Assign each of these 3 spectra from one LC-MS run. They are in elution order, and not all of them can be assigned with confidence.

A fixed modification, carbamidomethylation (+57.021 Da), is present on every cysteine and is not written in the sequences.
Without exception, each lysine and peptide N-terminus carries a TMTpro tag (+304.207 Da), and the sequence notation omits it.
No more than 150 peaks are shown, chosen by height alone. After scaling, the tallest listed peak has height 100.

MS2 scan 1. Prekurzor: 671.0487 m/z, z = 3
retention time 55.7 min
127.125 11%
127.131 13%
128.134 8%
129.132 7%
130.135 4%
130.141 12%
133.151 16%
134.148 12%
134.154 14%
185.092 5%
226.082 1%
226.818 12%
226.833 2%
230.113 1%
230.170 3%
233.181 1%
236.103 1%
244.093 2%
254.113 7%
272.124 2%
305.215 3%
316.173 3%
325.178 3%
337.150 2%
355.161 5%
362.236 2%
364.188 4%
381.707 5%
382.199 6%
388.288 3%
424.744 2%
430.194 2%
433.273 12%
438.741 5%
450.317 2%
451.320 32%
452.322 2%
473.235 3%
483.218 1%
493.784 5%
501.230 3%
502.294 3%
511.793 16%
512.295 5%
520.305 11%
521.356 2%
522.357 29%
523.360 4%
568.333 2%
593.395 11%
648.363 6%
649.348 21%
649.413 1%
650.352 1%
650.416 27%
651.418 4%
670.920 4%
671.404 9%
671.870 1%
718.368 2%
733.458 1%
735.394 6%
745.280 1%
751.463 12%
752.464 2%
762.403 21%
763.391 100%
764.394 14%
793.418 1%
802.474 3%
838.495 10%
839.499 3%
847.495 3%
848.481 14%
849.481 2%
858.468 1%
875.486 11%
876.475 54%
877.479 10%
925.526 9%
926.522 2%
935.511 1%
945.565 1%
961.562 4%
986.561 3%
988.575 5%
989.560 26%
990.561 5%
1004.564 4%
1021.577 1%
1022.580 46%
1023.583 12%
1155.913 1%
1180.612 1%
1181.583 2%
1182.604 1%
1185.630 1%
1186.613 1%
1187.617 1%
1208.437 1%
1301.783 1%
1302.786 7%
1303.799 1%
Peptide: GASQ[Deamidated]NIIPSSTGAAK
ID confidence: 0.60
Also possible: GASQN[Deamidated]IIPSSTGAAK, 0.35
Same sequence; the site is what is uncertain.
Ions assigned (top candidate):
y1: 451.320
y2: 522.357
y3: 593.395
y4: 650.416
y5: 751.463
y6: 838.495
y7: 925.526
y8: 1022.580
y8++: 511.793
y9++: 568.333
b1: 362.236
b2: 433.273
b3: 520.305
b4: 649.348
b5: 763.391
b6: 876.475
b7: 989.560
y5-H2O: 733.458
y8-H2O: 1004.564
b3-H2O: 502.294
b6-H2O: 858.468
a5: 735.394
a6: 848.481
a7: 961.562
int(PS): 185.092
int(TGA): 230.113
int(Q[Deamidated]N): 244.093
int(PSS-H2O): 254.113
int(PSS): 272.124
int(PSSTG): 430.194
int(PSSTGA): 501.230
cleaved tag: 305.215
tag reporter: 127.125
tag reporter: 127.131
tag reporter: 128.134
tag reporter: 129.132
tag reporter: 130.135
tag reporter: 130.141
tag reporter: 133.151
tag reporter: 134.148
tag reporter: 134.154
y1 isotope: 452.322
y8++ isotope: 512.295
y2 isotope: 523.360
b4 isotope: 650.352
y4 isotope: 651.418
y5 isotope: 752.464
b5 isotope: 764.394
y6 isotope: 839.499
a6 isotope: 849.481
b6 isotope: 877.479
y7 isotope: 926.522
b7 isotope: 990.561
y8 isotope: 1023.583

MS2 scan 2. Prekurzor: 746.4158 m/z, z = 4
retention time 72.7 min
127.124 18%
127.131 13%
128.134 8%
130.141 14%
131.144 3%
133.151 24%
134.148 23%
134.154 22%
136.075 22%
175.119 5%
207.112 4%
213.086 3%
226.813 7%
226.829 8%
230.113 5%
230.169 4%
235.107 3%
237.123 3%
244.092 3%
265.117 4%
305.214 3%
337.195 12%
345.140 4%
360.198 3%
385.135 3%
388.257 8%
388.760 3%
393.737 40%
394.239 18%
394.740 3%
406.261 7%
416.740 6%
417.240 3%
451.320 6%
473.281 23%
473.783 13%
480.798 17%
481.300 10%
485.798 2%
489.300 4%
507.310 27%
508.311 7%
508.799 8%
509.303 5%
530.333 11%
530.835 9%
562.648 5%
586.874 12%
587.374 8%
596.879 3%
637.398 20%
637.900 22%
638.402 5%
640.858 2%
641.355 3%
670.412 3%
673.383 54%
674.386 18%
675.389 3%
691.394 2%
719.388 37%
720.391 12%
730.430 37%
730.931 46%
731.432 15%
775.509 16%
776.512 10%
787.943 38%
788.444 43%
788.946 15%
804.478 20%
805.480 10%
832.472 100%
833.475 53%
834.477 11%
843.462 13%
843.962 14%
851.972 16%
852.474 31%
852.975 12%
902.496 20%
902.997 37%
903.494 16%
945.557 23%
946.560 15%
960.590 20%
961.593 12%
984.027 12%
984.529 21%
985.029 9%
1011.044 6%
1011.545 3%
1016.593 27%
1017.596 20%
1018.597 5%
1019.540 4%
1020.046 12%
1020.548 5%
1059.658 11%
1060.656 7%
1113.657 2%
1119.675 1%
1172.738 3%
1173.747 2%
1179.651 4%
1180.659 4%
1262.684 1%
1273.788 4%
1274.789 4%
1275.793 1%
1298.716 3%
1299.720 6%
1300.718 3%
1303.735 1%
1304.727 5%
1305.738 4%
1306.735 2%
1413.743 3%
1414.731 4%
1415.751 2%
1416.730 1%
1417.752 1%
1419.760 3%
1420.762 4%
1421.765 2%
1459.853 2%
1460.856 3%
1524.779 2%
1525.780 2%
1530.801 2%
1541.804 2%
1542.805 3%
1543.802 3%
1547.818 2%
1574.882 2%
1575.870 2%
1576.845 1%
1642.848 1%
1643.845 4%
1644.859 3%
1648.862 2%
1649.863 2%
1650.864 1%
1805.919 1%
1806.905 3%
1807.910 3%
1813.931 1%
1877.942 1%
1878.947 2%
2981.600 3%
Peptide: TTPS[Formyl]IIAYTQDGETLVGQPAKR
ID confidence: 0.85
Also possible: other, 0.15
Modified residues: formylation on S4
Theoretical neutral mass: 2981.6319 Da
Precursor error: +0.7 ppm
Residues the ladder does not order: P3-S4, G12-E13, G17-Q18, P19-K21
Ions assigned:
y1: 175.119
y4: 775.509
y4++: 388.257
y6: 960.590
y6++: 480.798
y7: 1059.658
y7++: 530.333
y8: 1172.738
y8++: 586.874
y9: 1273.788
y9++: 637.398
y11: 1459.853
y11++: 730.430
y12: 1574.882
y12++: 787.943
y13++: 851.972
y14++: 902.496
y15++: 984.027
y16++: 1019.540
b1: 406.261
b2: 507.310
b4: 719.388
b5: 832.472
b6: 945.557
b7: 1016.593
b8: 1179.651
y13-NH3++: 843.462
b2-H2O: 489.300
b9-H2O: 1262.684
a4: 691.394
a5: 804.478
int(AY-CO): 207.112
int(PS[Formyl]): 213.086
int(TQ): 230.113
int(AY): 235.107
int(YT-CO): 237.123
int(QD): 244.092
int(YT): 265.117
int(TQD): 345.140
imm. Y: 136.075
cleaved tag: 305.214
tag reporter: 127.124
tag reporter: 127.131
tag reporter: 128.134
tag reporter: 130.141
tag reporter: 131.144
tag reporter: 133.151
tag reporter: 134.148
tag reporter: 134.154
y4++ isotope: 388.760
y6++ isotope: 481.300
b2 isotope: 508.311
y7++ isotope: 530.835
y8++ isotope: 587.374
y9++ isotope: 637.900
y9++ 2nd isotope: 638.402
b4 isotope: 720.391
y11++ isotope: 730.931
y11++ 2nd isotope: 731.432
y4 isotope: 776.512
y12++ isotope: 788.444
y12++ 2nd isotope: 788.946
a5 isotope: 805.480
b5 isotope: 833.475
b5 2nd isotope: 834.477
y13-NH3++ isotope: 843.962
y13++ isotope: 852.474
y13++ 2nd isotope: 852.975
y14++ isotope: 902.997
y14++ 2nd isotope: 903.494
b6 isotope: 946.560
y6 isotope: 961.593
y15++ isotope: 984.529
y15++ 2nd isotope: 985.029
b7 isotope: 1017.596
b7 2nd isotope: 1018.597
y7 isotope: 1060.656
y8 isotope: 1173.747
b8 isotope: 1180.659
y9 isotope: 1274.789
y9 2nd isotope: 1275.793
y11 isotope: 1460.856

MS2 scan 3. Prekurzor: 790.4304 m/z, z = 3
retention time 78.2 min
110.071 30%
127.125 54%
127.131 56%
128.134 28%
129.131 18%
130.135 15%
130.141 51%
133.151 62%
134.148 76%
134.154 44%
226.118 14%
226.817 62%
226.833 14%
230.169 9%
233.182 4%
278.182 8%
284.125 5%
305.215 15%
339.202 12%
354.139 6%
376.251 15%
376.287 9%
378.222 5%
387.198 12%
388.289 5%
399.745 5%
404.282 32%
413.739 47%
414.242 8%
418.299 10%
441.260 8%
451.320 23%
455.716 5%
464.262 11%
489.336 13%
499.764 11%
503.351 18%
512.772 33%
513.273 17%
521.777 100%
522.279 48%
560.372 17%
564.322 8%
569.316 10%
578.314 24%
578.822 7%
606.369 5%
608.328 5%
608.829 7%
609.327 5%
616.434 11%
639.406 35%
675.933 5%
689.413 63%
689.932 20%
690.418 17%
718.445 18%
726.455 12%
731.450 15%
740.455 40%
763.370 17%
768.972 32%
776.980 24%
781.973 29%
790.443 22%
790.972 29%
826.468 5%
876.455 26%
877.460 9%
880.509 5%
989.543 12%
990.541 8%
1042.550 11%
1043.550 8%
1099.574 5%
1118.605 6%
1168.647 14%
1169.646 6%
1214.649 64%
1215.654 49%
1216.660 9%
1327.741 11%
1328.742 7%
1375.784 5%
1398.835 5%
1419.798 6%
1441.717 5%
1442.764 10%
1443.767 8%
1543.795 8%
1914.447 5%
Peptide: AIAEHTDLPQILYNVPS[Formyl]R
ID confidence: 0.85
Also possible: other, 0.15
Modified residues: formylation on S17
Theoretical neutral mass: 2368.2712 Da
Precursor error: -0.8 ppm
Residues the ladder does not order: P9-Q10, Y13-V15, P16-R18
Ions assigned:
y3: 387.198
y6: 763.370
y7: 876.455
y8: 989.543
y10: 1214.649
y11: 1327.741
y12: 1442.764
y13: 1543.795
b1: 376.251
b2: 489.336
b3: 560.372
b4: 689.413
b5: 826.468
b5++: 413.739
b6++: 464.262
b7: 1042.550
b7++: 521.777
b8++: 578.314
y9-H2O: 1099.574
b7-H2O++: 512.772
b8-H2O++: 569.316
int(PQ): 226.118
int(LPQ): 339.202
int(HTD): 354.139
imm. H: 110.071
cleaved tag: 305.215
tag reporter: 127.125
tag reporter: 127.131
tag reporter: 128.134
tag reporter: 129.131
tag reporter: 130.135
tag reporter: 130.141
tag reporter: 133.151
tag reporter: 134.148
tag reporter: 134.154
b5++ isotope: 414.242
b7-H2O++ isotope: 513.273
b7++ isotope: 522.279
b4 isotope: 690.418
y7 isotope: 877.460
y8 isotope: 990.541
b7 isotope: 1043.550
y10 isotope: 1215.654
y10 2nd isotope: 1216.660
y11 isotope: 1328.742
y12 isotope: 1443.767

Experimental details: Enzyme used for proteolysis: trypsin. Analysis was carried out on Orbitrap Fusion Lumos.